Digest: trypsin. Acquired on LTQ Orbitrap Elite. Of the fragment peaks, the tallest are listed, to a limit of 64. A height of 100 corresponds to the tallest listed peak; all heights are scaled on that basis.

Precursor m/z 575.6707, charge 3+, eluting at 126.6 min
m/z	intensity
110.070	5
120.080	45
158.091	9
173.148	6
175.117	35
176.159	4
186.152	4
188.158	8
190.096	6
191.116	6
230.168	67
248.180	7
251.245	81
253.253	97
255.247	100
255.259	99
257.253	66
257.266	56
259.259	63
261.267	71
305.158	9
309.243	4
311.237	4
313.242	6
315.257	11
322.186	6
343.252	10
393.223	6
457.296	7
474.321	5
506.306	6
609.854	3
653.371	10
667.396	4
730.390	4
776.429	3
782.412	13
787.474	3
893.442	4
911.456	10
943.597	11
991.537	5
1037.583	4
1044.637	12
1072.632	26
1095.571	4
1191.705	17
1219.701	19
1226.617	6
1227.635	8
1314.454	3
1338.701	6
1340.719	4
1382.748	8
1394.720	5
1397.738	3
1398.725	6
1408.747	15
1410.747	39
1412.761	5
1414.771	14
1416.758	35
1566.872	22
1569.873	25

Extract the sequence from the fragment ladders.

Neutral mass 1723.990 Da (precursor m/z 575.6707, 3+).

y series, C-terminal end first, starting from the mass of water plus a proton (19.018):
y1 175.117: +156.099 = R
y2 322.186: +147.069 = F
y3 393.223: +71.037 = A
y4 506.306: +113.083 = L/I
y5 653.371: +147.065 = F
y6 782.412: +129.041 = E
y7 911.456: +129.044 = E
y9 1382.748: +471.292 = a gap that may be K(+229.16) + N (this step gives no order)
Whole peptide (MH+) minus the last y ion: 342.25 = L/I with the terminal +229.16

With a proton (1.007) as the starting point, the b ladder from the N-terminus reads:
b1 343.252: +342.245 = L/I with the terminal +229.16
b2 457.296: +114.044 = N
b4 943.597: +486.301 = a gap that may be E + K(+229.16) (this step gives no order)
b5 1072.632: +129.035 = E
b6 1219.701: +147.069 = F

b 457.296 plus y 911.456 differs from the neutral mass plus two protons by 357.25 = K(+229.16)

The match is the peptide [+229.1629]-LNK[+229.1629]EEFLAFR. Its calculated mass is 1724.003 Da. These steps cannot tell L from I.

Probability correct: 0.99
Peak annotations:
120.080	F immonium
158.091	y1-NH3+
175.117	y1+
230.168	cleaved tag
305.158	y2-NH3+
315.257	a1+
322.186	y2+
343.252	b1+
393.223	y3+
457.296	b2+
506.306	y4+
653.371	y5+
782.412	y6+
893.442	y7-H2O+
911.456	y7+
943.597	b4+
1044.637	a5+
1072.632	b5+
1191.705	a6+
1219.701	b6+
1382.748	y9+